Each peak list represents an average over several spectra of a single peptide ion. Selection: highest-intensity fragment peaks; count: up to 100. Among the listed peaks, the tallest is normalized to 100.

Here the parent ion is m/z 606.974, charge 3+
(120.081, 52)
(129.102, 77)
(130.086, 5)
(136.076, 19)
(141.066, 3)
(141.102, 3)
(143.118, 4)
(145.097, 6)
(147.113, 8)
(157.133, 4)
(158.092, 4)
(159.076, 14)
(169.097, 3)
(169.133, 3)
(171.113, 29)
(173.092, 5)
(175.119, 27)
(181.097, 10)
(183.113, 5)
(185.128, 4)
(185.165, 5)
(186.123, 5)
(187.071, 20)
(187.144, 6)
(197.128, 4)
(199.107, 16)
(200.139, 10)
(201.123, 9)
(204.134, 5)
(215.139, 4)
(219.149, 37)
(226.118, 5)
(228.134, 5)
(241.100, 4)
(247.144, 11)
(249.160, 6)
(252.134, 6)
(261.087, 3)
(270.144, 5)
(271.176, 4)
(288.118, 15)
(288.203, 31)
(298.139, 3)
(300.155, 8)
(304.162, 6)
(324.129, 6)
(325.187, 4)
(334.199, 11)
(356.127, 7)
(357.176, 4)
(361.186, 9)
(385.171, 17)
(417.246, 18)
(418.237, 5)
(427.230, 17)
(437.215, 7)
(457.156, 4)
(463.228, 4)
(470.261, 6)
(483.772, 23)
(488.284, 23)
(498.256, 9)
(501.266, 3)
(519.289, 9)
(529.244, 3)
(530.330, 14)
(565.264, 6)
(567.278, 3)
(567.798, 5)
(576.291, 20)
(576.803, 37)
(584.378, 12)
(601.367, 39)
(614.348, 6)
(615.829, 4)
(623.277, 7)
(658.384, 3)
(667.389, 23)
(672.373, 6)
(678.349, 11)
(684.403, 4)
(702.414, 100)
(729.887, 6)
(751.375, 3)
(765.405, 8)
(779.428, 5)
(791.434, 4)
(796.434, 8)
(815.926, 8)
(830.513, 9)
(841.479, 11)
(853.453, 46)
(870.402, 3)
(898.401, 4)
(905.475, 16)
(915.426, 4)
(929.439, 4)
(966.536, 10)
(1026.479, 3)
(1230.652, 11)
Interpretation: PTADLCIDC(+57.02)KTLAEIR (99%)
Modified residues: carbamidomethylation on C9
Theoretical neutral mass: 1817.9016 Da
Intensity explained: 33%
From protein: RNA polymerase-binding transcription factor DksA (dksA, P0ABS1)
Order not shown by the fragments: P1-T2, C6-C9
Annotated peaks: y6 = 702.414 | y5 = 601.367 | y2 = 288.203 | a2 = 171.113 | y1 = 175.119 | y4 = 488.284 | y3 = 417.246 | b4 = 385.171 | b2 = 199.107 | int. TAD = 288.118 | b2-H2O = 181.097 | b5 = 498.256 | y7 = 830.513 | int. ADL = 300.155 | b3-H2O = 252.134 | a5 = 470.261 | b3 = 270.144 | a4 = 357.176 | y2-NH3 = 271.176 | y1-NH3 = 158.092 | y6-H2O = 684.403

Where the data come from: The origin of the sample is Escherichia coli. The technique used to fragment the peptides was HCD.